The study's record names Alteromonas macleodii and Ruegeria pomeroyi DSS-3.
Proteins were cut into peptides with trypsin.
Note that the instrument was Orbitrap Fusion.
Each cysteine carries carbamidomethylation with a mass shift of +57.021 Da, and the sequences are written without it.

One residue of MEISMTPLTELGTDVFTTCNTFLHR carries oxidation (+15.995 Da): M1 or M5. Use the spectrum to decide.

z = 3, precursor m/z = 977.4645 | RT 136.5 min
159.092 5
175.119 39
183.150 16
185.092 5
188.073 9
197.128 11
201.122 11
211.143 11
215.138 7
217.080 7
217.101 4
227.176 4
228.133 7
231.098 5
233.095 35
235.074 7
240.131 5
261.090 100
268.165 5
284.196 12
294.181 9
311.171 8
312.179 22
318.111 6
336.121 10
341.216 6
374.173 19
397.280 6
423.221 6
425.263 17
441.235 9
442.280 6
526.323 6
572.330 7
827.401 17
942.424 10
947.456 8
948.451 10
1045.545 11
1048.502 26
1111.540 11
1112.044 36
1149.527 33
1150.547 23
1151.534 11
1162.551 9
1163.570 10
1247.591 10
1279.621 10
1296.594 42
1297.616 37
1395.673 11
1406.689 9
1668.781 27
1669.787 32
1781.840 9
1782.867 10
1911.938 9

The position is M5, as in MEISM(ox)TPLTELGTDVFTTCNTFLHR. Localization to M5 is in line with b2 at 261.090 and b3 at 374.173; localization to M1 is not.

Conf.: secure
Assignments: [(175.119, "y1"), (183.150, "int(PL-CO)"), (197.128, "int(LT-H2O)"), (201.122, "int(IS)"), (211.143, "int(PL)"), (215.138, "int(LT)"), (217.080, "int(TD)"), (231.098, "int(TE)"), (233.095, "a2"), (235.074, "int(SM(ox))"), (261.090, "b2"), (312.179, "y2"), (318.111, "int(SM(ox)T-H2O)"), (336.121, "int(SM(ox)T)"), (374.173, "b3"), (425.263, "y3"), (441.235, "int(PLTE)"), (572.330, "y4"), (947.456, "y7"), (1048.502, "y8"), (1111.540, "y19²⁺"), (1149.527, "b10"), (1296.594, "y10"), (1395.673, "y11"), (1668.781, "y14"), (1669.787, "y14 iso1"), (1781.840, "b16")]